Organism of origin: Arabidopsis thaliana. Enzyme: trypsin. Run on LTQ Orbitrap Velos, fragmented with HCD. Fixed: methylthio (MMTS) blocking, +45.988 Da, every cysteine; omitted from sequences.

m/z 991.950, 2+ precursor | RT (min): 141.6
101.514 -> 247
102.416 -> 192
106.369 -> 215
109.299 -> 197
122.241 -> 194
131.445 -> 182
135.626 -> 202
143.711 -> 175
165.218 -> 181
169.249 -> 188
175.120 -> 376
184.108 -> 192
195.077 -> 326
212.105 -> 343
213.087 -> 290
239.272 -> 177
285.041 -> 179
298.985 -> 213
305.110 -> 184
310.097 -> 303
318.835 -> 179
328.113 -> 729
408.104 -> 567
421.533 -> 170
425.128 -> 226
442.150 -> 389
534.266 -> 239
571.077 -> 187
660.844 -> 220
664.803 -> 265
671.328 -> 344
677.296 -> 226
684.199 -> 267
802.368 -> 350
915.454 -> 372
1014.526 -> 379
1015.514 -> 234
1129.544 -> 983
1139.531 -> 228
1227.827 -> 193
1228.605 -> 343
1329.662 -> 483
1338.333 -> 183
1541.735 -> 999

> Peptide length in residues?
Residues: 17.

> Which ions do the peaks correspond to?
175.12 y1+; 534.27 y4+; 671.33 y5+; 802.37 y6+; 915.45 y7+; 1014.53 y8+; 1129.54 y9+; 1228.61 y10+; 1329.66 y11+; 1541.74 y13+; 212.11 b2+; 442.15 b4+; 195.08 b2-NH3+; 310.10 b3-NH3+; 425.13 b4-NH3+; 184.11 a2+; 213.09 int(PD); 328.11 int(PDD)

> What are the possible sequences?
NPDDPDTVDVIMHMLDR (firm)

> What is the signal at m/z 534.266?
m/z 534.266 is y4+: the last 4 residues (MLDR), charge 1+.

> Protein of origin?
Filaggrin-2 (FLG2, Q5D862, Homo sapiens), residues 47 to 63.